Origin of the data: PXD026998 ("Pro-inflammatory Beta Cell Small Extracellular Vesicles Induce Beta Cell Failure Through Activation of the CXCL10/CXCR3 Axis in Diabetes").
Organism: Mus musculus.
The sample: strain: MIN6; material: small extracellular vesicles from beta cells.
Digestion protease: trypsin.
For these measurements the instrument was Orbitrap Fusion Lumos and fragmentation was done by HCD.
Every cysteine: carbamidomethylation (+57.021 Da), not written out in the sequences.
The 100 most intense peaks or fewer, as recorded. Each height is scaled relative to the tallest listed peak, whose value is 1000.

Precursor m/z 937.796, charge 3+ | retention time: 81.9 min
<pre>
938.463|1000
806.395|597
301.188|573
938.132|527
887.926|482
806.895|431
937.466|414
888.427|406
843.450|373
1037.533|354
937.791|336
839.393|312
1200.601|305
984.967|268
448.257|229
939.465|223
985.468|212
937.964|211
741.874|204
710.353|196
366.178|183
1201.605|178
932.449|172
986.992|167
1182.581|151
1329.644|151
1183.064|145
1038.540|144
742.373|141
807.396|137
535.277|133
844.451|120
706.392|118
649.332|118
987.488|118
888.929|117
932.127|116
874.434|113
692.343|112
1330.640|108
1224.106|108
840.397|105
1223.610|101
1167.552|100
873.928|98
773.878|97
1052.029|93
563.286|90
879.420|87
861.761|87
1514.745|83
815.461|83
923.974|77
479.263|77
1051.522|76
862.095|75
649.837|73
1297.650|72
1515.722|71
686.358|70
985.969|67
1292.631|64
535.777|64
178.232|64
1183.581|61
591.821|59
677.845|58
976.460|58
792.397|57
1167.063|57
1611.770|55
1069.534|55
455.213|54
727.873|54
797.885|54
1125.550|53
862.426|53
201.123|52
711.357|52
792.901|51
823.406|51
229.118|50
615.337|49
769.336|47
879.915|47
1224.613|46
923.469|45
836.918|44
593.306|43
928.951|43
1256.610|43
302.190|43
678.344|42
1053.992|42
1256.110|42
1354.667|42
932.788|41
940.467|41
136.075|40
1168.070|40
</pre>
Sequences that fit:
  VEHINLHPELDGQEYVVEFDFPGK (very high)
Calculated mass: 2810.3552 Da
Share of listed intensity explained: 81%
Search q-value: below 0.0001
Taxon: Mus musculus
Precursor neutral mass: 2810.366 Da
Residues the ladder does not order: V1-E2, P8-E9, P22-K24
Annotated peaks:
136.075 → Y immonium
201.123 → a2
229.118 → b2
301.188 → y3
302.190 → y3+i
366.178 → b3
448.257 → y4
455.213 → int(PELD)
479.263 → b4
535.277 → b9^2
535.777 → b9^2+i
563.286 → y5
591.821 → b10^2
593.306 → b5
649.332 → b11^2
649.837 → b11^2+i
677.845 → b12^2
678.344 → b12^2+i
692.343 → y6-H2O
706.392 → b6
710.353 → y6
711.357 → y6+i
741.874 → b13^2
742.373 → b13^2+i
797.885 → b14-NH3^2
806.395 → b14^2
806.895 → b14^2+i
807.396 → b14^2+2i
815.461 → a7
839.393 → y7
840.397 → y7+i
843.450 → b7
844.451 → b7+i
861.761 → y22^3
862.095 → y22^3+i
862.426 → y22^3+2i
879.420 → b15-NH3^2
879.915 → b15-NH3^2+i
887.926 → b15^2
888.427 → b15^2+i
888.929 → b15^2+2i
923.469 → b8-NH3
928.951 → b16-NH3^2
932.127 → parent-NH3^3
937.791 → parent^3
938.132 → parent^3+i
938.463 → parent^3+2i
976.460 → y17-NH3^2
984.967 → y17^2
985.468 → y17^2+i
985.969 → y17^2+2i
986.992 → b17^2
987.488 → b17^2+i
1037.533 → y9
1038.540 → y9+i
1051.522 → b18^2
1052.029 → b18^2+i
1069.534 → b9
1167.063 → y20^2
1182.581 → b20^2
1200.601 → y10
1201.605 → y10+i
1223.610 → y21^2
1224.106 → y21^2+i
1224.613 → y21^2+2i
1256.110 → b21^2
1256.610 → b21^2+i
1297.650 → b11
1329.644 → y11
1330.640 → y11+i
1354.667 → b12
1611.770 → b14